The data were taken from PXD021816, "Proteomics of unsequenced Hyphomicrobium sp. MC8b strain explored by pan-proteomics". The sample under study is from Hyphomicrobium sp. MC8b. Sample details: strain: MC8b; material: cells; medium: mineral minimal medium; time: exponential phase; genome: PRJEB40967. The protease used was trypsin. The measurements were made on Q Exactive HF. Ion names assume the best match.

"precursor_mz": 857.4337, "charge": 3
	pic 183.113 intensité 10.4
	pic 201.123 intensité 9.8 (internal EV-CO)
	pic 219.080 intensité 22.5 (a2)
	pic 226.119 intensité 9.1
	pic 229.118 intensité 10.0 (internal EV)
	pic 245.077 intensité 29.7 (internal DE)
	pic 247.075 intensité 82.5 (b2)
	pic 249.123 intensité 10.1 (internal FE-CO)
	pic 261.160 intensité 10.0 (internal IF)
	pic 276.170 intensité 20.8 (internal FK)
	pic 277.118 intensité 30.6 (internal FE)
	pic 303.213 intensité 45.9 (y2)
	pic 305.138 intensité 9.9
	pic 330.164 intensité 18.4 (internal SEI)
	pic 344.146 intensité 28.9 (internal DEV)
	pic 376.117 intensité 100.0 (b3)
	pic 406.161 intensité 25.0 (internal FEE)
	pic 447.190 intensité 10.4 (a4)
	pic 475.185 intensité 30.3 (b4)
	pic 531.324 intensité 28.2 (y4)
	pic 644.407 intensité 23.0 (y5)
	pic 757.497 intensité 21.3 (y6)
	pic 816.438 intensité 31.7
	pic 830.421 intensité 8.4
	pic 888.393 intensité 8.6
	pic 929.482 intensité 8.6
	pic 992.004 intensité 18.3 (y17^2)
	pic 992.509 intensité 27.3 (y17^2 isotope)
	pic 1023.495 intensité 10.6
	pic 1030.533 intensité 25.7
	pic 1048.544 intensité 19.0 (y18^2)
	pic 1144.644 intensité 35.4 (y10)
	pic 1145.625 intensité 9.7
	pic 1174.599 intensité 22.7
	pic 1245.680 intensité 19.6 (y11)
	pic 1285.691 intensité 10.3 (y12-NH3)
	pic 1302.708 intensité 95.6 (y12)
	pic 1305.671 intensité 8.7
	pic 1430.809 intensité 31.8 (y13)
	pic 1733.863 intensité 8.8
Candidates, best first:
1) MDEVIFEEFKGTGNSEIILDRK 99%
Formula: C113H180N28O38S | Error: +2.3 ppm | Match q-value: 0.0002